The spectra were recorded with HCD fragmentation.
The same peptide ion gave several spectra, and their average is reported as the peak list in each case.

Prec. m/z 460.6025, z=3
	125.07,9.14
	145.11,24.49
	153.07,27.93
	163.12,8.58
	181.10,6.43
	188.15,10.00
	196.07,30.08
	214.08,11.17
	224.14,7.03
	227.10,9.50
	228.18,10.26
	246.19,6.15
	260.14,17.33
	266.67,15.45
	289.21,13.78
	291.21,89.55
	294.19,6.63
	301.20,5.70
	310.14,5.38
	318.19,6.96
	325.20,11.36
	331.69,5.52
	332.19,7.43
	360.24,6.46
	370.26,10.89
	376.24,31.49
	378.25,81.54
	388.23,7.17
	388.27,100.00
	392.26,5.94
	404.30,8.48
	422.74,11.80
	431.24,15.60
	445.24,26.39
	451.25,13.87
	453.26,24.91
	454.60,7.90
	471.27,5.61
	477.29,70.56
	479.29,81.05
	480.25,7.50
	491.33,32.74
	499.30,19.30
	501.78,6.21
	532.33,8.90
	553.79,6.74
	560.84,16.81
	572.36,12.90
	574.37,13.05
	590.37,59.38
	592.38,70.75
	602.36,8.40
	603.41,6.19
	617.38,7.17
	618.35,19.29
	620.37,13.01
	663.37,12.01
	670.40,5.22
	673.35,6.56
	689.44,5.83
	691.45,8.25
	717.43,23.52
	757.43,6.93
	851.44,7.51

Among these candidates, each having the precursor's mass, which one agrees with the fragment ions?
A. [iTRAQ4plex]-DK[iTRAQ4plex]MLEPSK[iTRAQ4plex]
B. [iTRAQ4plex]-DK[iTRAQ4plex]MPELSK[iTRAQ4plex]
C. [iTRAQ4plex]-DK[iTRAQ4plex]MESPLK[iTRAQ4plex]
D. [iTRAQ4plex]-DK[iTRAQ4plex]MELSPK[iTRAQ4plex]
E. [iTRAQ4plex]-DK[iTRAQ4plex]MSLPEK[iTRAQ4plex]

Option B. The matched b and y ions number 11 for A, 13 for B, 9 for C, 10 for D and 8 for E.

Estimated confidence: 0.99
Annotated peaks: 291.21 (y1), 378.25 (y2), 491.33 (y3), 445.24 (b5++), 145.11 (intact tag), 717.43 (y5), 260.14 (b1), 560.84 (y7++), 266.67 (b2++), 620.37 (y4), 663.37 (b3), 532.33 (b2), 602.36 (y4-H2O), 454.60 (p-H2O+++), 332.19 (b3++), 360.24 (y2-H2O), 501.78 (b6++)